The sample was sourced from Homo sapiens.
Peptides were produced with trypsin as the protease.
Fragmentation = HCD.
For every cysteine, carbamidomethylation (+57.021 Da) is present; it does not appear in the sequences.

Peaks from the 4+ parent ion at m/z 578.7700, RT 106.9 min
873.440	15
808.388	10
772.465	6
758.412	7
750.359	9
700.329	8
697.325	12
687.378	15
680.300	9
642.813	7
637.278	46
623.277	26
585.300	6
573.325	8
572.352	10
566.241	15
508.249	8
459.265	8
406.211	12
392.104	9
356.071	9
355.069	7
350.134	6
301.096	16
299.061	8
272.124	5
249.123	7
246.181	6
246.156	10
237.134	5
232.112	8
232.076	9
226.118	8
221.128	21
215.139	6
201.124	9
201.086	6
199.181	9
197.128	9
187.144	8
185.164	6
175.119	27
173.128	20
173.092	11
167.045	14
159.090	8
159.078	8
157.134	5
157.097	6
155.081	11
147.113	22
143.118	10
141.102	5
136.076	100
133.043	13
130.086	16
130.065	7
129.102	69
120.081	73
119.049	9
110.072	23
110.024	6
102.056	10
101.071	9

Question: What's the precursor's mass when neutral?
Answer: The expression (m/z − 1.00728) × 4 evaluates to 2311.051 Da.

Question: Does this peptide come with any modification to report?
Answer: Yes, it has deamidation on N5.

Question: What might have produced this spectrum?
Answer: RYSTN[Deamidated]GKITFDDYIACCVK 90%

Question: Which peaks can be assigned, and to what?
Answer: 120.081 immonium F, 129.102 y1-H2O, 130.086 y1-NH3, 133.043 immonium C(cam), 136.076 immonium Y, 147.113 y1, 187.144 internal IT-CO, 197.128 internal IT-H2O, 215.139 internal IT, 221.128 internal TF-CO, 232.076 internal AC, 246.181 y2, 249.123 internal TF, 392.104 internal ACC, 406.211 y3, 508.249 b4, 566.241 y4, 585.300 b10^2, 623.277 b5, 637.278 y5, 642.813 b11^2, 680.300 b6, 700.329 b12^2, 750.359 y6, 808.388 b7

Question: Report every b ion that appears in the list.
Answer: b4, b5, b6, b7, b10, b11 and b12.

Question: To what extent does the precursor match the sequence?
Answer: Calculated m/z: 578.7726; error: -4.5 ppm.

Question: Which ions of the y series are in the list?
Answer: y1, y2, y3, y4, y5 and y6.

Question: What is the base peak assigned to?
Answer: The peak at m/z 136.076 is the ion immonium Y, which here means the immonium ion of tyrosine.